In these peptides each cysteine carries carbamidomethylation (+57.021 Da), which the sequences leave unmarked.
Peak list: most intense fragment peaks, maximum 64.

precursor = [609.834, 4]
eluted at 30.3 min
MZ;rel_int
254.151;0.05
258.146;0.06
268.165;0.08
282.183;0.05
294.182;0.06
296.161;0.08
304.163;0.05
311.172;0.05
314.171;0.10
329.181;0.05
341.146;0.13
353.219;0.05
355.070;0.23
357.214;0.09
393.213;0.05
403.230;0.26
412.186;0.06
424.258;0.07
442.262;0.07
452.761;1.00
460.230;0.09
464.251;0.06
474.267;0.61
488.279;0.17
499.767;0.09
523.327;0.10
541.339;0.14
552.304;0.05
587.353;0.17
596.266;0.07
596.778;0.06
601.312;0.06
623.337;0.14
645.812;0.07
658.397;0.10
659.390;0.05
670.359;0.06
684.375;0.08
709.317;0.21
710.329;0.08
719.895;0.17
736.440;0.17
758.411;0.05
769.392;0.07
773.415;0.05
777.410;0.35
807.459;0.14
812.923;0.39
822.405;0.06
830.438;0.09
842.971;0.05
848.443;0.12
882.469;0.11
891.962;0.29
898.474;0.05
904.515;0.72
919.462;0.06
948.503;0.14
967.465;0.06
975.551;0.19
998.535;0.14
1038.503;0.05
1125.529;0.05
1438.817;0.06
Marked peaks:
  304.163 y2
  403.230 y3
  474.267 y4
  587.353 y5
  294.182 y5(2+)
  658.397 y6
  773.415 y7
  830.438 y8
  499.767 y10(2+)
  684.375 y13(2+)
  777.410 y15(2+)
  812.923 y16(2+)
  848.443 y17(2+)
  891.962 y18(2+)
  948.503 y19(2+)
  329.181 b4
  442.262 b5
  541.339 b6
  1438.817 b15
  719.895 b15(2+)
  311.172 b4-H2O
  424.258 b5-H2O
  523.327 b6-H2O
  258.146 LGS internal
  268.165 VPA internal
  341.146 PAGD internal
  357.214 GSLV internal
  412.186 PAGDA internal
Peptide: ALGSLVLSAADANRVPAGDALAVER
Confidence: very strong, 99%
Modified residues: none
Backbone bonds with an ion: 16 of 24
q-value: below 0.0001
Taxon: Myxococcus xanthus
Measured neutral mass: 2435.307 Da
Another precursor seems to contribute: ELAPALAEYIK (2+), giving b3 314.171, y4 552.304, y5 623.337, y7 807.459, y8 904.515, y9 975.551

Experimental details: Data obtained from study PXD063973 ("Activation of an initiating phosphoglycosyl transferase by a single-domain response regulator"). The origin of the sample is Myxococcus xanthus DK 1622. The sample: strain: DK1622 background; material: cells. Proteolytic enzyme: trypsin. Run on Orbitrap Exploris 480, fragmented with HCD.